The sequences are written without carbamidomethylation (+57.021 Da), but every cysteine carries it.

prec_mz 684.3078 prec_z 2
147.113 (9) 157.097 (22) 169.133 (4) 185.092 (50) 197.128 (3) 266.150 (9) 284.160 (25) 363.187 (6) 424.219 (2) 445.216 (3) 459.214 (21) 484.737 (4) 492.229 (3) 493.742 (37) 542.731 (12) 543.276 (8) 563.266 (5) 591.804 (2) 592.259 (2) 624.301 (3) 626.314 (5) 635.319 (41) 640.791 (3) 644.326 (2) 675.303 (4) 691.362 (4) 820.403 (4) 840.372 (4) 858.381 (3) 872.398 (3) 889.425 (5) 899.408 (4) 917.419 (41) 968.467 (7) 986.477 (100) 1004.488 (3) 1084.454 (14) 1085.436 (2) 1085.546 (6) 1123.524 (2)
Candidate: SPVPS(+79.97)EKAESEK - 0.99
Mods: phosphorylation on S5
Protein: Neurofilament protein (NF220, Q25388)
Stretches of unproven order: P4-S5, S10-E11
Ions assigned: 147.11 y1+; 157.10 a2+; 169.13 internal PV-CO; 185.09 b2+; 197.13 internal PV; 266.15 b3-H2O+; 284.16 b3+; 363.19 y3+; 445.22 y8-H3PO4++; 492.23 y4+; 493.74 y9-H3PO4++; 542.73 y9++; 543.28 y10-H3PO4++; 563.27 y5+; 591.80 y11-H3PO4++; 635.32 p-H3PO4++; 640.79 y11++; 675.30 p-H2O++; 691.36 y6+; 820.40 y7+; 858.38 b8-H2O+; 889.43 y8-H3PO4+; 986.48 y9-H3PO4+; 1084.45 y9+; 1085.55 y10-H3PO4+; 1123.52 b11-H3PO4+

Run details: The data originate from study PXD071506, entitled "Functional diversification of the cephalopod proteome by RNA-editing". Species in the dataset: Homo sapiens and Doryteuthis pealeii. Enzyme: trypsin. The mass spectrometer used was Orbitrap Exploris 480, with HCD as the fragmentation method.